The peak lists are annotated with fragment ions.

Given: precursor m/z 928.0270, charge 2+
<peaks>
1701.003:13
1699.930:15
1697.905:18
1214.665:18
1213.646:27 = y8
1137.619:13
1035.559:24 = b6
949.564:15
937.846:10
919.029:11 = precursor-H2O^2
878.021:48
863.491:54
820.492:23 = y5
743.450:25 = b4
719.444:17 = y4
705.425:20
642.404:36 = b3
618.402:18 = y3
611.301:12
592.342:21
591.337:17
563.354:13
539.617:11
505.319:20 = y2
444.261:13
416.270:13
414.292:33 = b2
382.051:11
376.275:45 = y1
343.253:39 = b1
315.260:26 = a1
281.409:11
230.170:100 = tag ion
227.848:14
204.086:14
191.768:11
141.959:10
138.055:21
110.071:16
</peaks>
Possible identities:
- [TMT6plex]-LAK[Succinyl]TYETTLEK[TMT6plex] (0.90)
Modified residues: a TMT 6/10/11-plex tag on the N-terminus, succinylation on K3 and a TMT 6/10/11-plex tag on K11
Molecular formula: C78[13C]8H141N15[15N]2O27
Precursor mass error: +0.1 ppm
Explained intensity: 51%
Bonds covered: 9 of 10
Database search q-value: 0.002
Observed mass: 1854.039 Da
Order not fixed by the main ion series: Y5-E6

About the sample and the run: The specimen is from Homo sapiens. Sample conditions: material: vitreous humor. Peptides were produced with trypsin as the protease. These are HCD spectra acquired on Orbitrap Exploris 480.